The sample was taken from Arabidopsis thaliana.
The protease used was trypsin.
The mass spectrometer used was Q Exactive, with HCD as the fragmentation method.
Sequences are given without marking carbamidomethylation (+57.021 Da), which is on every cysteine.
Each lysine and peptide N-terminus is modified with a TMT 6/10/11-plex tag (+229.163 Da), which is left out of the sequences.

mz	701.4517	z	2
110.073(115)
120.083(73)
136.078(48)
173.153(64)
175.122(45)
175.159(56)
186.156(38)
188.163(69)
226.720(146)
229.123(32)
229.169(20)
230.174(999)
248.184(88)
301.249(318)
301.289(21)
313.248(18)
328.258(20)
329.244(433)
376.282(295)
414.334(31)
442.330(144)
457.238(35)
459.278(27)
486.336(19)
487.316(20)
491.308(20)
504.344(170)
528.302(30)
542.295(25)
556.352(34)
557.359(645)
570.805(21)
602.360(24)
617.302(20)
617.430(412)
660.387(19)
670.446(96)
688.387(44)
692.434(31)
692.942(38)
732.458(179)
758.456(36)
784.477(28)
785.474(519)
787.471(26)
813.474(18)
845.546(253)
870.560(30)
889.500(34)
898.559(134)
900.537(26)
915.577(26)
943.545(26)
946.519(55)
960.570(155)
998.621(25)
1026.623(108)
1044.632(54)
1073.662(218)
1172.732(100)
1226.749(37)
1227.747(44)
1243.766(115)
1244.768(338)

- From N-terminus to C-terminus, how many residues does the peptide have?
  Its length is 8 residues.

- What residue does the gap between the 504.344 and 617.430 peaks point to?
  gap=113.086; residue=leucine or isoleucine (L/I); residue mass=113.084

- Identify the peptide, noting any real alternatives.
  VLDIDLQK
Est. probability: 0.99

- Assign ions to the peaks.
  376.282: y1 | 504.344: y2 | 617.430: y3 | 732.458: y4 | 845.546: y5 | 960.570: y6 | 1073.662: y7 | 329.244: b1 | 442.330: b2 | 557.359: b3 | 670.446: b4 | 785.474: b5 | 898.559: b6 | 1026.623: b7 | 486.336: y2-H2O | 487.316: y2-NH3 | 943.545: y6-NH3 | 301.249: a1 | 414.334: a2 | 870.560: a6 | 998.621: a7 | 692.942: parent-NH3++ | 229.123: int(LD) | 457.238: int(LDID) | 230.174: whole tag